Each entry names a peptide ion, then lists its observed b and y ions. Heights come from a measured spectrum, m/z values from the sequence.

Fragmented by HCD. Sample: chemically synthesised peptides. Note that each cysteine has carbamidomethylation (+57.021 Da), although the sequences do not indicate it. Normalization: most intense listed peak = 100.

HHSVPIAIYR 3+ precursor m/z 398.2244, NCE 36
[522.303, 100%] <y4>
[275.125, 74%] <b2>
[175.119, 48%] <y1>
[461.226, 45%] <b4>
[635.388, 26%] <y5>
[338.182, 26%] <y2>
[362.157, 23%] <b3>
[451.266, 23%] <y3>
[732.440, 12%] <y6>
[231.116, 4%] <b4++>
[279.643, 2%] <b5++>
[138.066, 2%] <b2++>
[671.362, 1%] <b6>
[181.582, 1%] <b3++>

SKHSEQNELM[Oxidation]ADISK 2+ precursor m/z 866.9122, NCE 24
[759.349, 100%] <y13++>
[750.343, 18%] <b13++>
[793.859, 15%] <b14++>
[1380.631, 13%] <y12>
[347.229, 13%] <y3>
[693.801, 11%] <b12++>
[234.145, 10%] <y2>
[353.193, 5%] <b3>
[1386.595, 5%] <b12>
[940.412, 5%] <b8>
[793.412, 5%] <y7>
[569.268, 4%] <b5>
[1036.498, 4%] <y9>
[1164.557, 4%] <y10>
[462.256, 4%] <y4>
[680.328, 4%] <y6>
[1499.679, 3%] <b13>
[1053.496, 3%] <b9>
[216.134, 3%] <b2>
[1200.531, 3%] <b10>

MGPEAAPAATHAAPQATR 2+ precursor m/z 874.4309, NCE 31
[1191.623, 100%] <y12>
[596.315, 22%] <y12++>
[1262.660, 17%] <y13>
[572.315, 16%] <y5>
[952.496, 12%] <y9>
[714.389, 11%] <y7>
[851.448, 11%] <y8>
[643.352, 9%] <y6>
[1333.697, 8%] <y14>
[1023.533, 8%] <y10>
[557.239, 8%] <b6>
[631.834, 7%] <y13++>
[780.400, 6%] <y16++>
[486.202, 6%] <b5>
[1094.570, 5%] <y11>
[415.165, 4%] <b4>
[1176.547, 4%] <b13>
[667.352, 4%] <y14++>
[286.122, 3%] <b3>
[808.911, 3%] <y17++>
[1105.510, 2%] <b12>
[175.119, 2%] <y1>
[347.204, 2%] <y3>
[796.366, 1%] <b9>
[1462.740, 1%] <y15>
[1034.472, 1%] <b11>
[476.752, 1%] <y9++>
[276.167, 1%] <y2>

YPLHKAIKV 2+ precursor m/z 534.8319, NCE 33
[453.300, 100%] <y8++>
[246.181, 49%] <y2>
[695.456, 40%] <y6>
[823.482, 39%] <b7>
[476.292, 38%] <b8++>
[808.540, 33%] <y7>
[261.123, 28%] <b2>
[905.593, 21%] <y8>
[558.397, 20%] <y5>
[710.398, 19%] <b6>
[348.232, 18%] <y6++>
[511.266, 13%] <b4>
[430.302, 11%] <y4>
[639.361, 11%] <b5>
[404.774, 9%] <y7++>